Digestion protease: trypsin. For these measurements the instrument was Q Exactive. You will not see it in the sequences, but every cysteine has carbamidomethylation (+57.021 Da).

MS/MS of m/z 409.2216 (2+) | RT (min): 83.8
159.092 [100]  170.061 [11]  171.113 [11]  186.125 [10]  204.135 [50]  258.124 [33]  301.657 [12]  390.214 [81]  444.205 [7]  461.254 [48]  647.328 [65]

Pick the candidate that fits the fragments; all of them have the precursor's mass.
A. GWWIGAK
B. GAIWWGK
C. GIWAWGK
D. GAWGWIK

GIWAWGK, listed as C. The counts of b and y ions that match are 0 for A, 2 for B, 5 for C and 0 for D.

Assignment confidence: 0.99
Fragment annotation: 204.135 -> y2, 390.214 -> y3, 461.254 -> y4, 647.328 -> y5, 171.113 -> b2, 186.125 -> y2-H2O, 258.124 -> int(WA), 444.205 -> int(WAW), 159.092 -> imm W